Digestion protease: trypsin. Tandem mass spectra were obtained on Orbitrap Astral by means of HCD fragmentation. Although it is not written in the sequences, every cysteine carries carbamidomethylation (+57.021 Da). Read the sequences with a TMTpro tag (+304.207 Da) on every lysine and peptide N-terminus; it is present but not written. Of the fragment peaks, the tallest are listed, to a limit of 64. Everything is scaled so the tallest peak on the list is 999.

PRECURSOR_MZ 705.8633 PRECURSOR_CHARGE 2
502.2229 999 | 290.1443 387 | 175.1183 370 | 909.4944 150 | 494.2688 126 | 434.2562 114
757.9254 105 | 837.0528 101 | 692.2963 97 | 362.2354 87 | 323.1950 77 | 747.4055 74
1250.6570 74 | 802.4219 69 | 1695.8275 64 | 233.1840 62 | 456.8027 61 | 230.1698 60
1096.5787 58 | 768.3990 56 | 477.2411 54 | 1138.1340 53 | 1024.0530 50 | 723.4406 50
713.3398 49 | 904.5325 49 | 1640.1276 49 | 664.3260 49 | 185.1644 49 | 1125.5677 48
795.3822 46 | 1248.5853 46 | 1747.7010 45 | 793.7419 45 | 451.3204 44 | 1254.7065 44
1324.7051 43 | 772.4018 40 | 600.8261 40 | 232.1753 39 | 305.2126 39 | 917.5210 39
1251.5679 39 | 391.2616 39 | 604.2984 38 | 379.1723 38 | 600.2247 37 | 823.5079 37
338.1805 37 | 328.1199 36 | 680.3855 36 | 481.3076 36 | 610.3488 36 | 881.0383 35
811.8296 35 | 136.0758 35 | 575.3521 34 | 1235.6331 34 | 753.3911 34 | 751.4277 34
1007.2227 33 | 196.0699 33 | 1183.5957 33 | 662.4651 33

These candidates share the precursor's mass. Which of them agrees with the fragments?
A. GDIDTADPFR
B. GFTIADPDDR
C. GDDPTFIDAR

B = GFTIADPDDR.

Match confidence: near certain, 99%
Peak annotations:
175.1183 → y1+
290.1443 → y2+
502.2229 → y4+
362.2354 → b1+
610.3488 → b3+
909.4944 → b6+
600.2247 → y5-NH3+
481.3076 → a2+
305.2126 → cleaved tag